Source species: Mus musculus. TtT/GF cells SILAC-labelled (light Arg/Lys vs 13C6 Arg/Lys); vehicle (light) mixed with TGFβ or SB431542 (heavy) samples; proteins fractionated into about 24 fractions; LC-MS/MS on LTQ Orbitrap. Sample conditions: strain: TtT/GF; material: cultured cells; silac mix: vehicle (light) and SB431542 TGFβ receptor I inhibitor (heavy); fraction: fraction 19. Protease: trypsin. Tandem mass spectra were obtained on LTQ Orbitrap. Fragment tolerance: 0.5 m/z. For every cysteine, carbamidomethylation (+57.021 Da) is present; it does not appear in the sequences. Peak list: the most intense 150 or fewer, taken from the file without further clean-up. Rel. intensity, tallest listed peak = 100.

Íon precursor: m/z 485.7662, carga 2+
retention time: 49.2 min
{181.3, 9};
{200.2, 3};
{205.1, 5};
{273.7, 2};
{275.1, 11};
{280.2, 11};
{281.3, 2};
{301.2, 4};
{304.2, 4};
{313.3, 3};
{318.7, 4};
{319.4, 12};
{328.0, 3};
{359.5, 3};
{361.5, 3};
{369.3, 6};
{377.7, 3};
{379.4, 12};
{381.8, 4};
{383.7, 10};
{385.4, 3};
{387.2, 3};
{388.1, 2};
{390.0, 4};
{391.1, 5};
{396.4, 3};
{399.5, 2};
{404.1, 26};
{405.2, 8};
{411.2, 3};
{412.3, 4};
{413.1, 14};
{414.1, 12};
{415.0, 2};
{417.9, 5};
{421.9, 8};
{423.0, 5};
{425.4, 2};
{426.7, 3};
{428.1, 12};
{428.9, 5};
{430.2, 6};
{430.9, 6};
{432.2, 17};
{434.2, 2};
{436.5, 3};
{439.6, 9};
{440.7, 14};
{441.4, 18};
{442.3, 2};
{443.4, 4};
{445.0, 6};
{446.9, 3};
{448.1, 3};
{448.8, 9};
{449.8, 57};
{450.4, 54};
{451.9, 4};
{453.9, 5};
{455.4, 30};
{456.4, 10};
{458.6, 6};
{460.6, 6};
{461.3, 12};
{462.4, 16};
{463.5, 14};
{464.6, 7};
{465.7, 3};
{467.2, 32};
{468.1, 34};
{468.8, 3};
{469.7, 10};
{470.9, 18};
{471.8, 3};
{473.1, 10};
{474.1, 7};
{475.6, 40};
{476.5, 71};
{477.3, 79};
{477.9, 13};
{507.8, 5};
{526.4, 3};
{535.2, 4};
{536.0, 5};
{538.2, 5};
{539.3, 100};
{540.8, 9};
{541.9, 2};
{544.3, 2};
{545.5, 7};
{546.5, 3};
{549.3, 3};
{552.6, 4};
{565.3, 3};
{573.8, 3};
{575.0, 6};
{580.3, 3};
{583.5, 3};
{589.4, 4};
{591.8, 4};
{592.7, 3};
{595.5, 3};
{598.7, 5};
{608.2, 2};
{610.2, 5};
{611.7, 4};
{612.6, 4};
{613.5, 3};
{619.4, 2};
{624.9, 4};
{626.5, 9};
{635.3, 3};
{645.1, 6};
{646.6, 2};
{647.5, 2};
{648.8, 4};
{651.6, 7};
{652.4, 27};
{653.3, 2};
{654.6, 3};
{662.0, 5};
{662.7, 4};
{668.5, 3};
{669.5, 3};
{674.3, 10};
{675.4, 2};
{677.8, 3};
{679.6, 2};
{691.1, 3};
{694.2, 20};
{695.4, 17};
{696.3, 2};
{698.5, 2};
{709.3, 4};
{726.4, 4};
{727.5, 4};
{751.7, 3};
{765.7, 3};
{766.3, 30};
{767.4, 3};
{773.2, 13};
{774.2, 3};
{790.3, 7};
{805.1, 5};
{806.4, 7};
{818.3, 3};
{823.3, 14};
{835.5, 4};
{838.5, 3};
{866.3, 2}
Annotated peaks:
ion	m/z
y2	280.2
y4	539.3
y5	652.4
y6	766.3
y6²⁺	383.7
y7	823.3
b2	205.1
b4	432.2
b6-NH3	674.3
parent-H2O²⁺	476.5
y5 iso1	653.3
b6-NH3 iso1	675.4
y6 iso1	767.4
Match: FGNICVVR(+6) (confidence 0.99)
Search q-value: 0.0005 | Organism: Mus musculus | Measured neutral mass: 969.518 Da | Residues the ladder does not order: C5-V6, V7-R8